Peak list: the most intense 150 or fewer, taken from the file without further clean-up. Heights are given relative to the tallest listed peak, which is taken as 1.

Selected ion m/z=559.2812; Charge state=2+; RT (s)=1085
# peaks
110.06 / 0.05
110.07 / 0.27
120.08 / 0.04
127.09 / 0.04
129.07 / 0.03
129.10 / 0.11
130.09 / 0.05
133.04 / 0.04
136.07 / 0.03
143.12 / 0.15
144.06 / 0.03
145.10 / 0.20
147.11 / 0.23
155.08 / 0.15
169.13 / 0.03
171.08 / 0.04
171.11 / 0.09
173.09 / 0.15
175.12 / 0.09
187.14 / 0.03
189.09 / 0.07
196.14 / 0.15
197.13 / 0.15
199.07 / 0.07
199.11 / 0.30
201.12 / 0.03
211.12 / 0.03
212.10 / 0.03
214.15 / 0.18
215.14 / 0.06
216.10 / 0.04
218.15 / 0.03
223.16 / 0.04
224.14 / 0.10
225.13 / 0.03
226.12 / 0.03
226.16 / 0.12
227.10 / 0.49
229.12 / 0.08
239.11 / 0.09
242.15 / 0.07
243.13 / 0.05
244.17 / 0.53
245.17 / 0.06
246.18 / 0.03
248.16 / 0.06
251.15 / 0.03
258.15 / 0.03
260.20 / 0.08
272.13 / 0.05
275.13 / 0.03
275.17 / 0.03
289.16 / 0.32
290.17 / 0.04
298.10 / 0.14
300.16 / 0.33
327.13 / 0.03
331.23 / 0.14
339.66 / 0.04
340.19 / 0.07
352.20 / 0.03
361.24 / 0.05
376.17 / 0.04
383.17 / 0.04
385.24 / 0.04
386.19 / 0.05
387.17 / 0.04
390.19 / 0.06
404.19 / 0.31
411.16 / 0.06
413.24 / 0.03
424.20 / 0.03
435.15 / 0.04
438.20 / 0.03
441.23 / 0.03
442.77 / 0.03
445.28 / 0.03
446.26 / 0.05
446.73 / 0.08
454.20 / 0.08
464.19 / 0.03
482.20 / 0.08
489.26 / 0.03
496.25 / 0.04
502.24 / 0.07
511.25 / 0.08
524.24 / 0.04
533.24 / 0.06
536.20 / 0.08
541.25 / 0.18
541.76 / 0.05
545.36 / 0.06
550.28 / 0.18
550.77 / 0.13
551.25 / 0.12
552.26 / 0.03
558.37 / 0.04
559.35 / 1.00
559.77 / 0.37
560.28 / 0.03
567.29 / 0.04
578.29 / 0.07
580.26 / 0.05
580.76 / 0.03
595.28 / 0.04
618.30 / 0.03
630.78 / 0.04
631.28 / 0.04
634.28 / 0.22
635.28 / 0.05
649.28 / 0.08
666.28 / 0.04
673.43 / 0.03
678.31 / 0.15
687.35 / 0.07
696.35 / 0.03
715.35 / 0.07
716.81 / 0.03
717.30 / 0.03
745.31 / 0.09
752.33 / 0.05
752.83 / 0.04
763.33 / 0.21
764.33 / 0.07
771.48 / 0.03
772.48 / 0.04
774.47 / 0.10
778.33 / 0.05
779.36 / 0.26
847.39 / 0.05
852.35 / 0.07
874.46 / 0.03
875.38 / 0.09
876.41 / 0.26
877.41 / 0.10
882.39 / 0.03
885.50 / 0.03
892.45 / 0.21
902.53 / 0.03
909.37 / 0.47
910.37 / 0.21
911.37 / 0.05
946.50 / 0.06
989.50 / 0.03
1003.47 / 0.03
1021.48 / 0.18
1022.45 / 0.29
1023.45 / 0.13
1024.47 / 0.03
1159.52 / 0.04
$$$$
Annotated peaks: y1-H2O at 129.10 | y1-NH3 at 130.09 | immonium C(cam) at 133.04 | y1 at 147.11 | a2 at 214.15 | b2-H2O at 224.14 | b2-NH3 at 225.13 | b2 at 242.15 | y2 at 244.17 | y2 M+1 at 245.17 | y3-H2O at 386.19 | y3-NH3 at 387.17 | y3 at 404.19 | y4 at 533.24 | p-H2O²⁺ at 550.28 | p-NH3²⁺ at 550.77 | y5 at 634.28 | y5 M+1 at 635.28 | b6-H2O at 696.35 | y6-H2O at 745.31 | y6 at 763.33 | y6 M+1 at 764.33 | y7 at 876.41 | y7 M+1 at 877.41 | y8 at 989.50
Putative peptide: QLLETEC[Carbamidomethyl]PK
Assignment confidence: 0.99
Not ruled out: none
Mods: carbamidomethylation on C7 | Calculated monoisotopic mass: 1116.5485 Da | Bond coverage: 8 of 8 | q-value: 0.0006 | Precursor neutral mass: 1116.548 Da

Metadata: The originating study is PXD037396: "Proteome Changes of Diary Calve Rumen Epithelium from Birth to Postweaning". This sample is of Bos taurus origin. Experimental condition: strain: Holstein; material: rumen epithelium. Proteolysis was carried out with trypsin. Run on Q Exactive HF, fragmented with HCD.